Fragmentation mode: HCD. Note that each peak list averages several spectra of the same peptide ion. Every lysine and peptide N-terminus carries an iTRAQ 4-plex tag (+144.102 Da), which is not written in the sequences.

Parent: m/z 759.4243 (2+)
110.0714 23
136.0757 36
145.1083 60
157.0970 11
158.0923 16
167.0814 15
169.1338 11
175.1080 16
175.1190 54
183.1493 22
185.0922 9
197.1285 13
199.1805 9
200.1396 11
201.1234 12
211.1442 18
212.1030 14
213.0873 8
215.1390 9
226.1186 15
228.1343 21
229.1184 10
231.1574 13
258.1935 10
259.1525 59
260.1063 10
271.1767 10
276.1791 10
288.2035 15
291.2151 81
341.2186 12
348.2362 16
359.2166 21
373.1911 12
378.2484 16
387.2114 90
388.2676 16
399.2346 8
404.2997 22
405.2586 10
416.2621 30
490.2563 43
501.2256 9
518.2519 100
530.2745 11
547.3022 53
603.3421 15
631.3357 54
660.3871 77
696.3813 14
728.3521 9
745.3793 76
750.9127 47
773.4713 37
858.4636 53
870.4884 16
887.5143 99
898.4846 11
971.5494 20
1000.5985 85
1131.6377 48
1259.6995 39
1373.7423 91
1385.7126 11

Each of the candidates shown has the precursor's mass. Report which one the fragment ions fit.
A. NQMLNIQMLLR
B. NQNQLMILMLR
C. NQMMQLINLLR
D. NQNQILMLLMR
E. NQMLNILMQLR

Best fit: E

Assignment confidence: 0.99
Labelled peaks: 145.11 -> cleaved tag | 158.09 -> y1-NH3 | 175.12 -> y1 | 200.14 -> int(LN-CO) | 228.13 -> int(LN) | 231.16 -> a1 | 259.15 -> b1 | 260.11 -> int(QM) | 271.18 -> y2-NH3 | 288.20 -> y2 | 341.22 -> int(LNI) | 359.22 -> a2 | 373.19 -> int(QML) | 387.21 -> b2 | 399.23 -> y3-NH3 | 416.26 -> y3 | 490.26 -> a3 | 501.23 -> b3-NH3 | 518.25 -> b3 | 530.27 -> y4-NH3 | 547.30 -> y4 | 603.34 -> a4 | 631.34 -> b4 | 660.39 -> y5 | 728.35 -> b5-NH3 | 745.38 -> b5 | 750.91 -> prec-NH3++ | 773.47 -> y6 | 858.46 -> b6 | 870.49 -> y7-NH3 | 887.51 -> y7 | 971.55 -> b7 | 1000.60 -> y8 | 1131.64 -> y9 | 1259.70 -> y10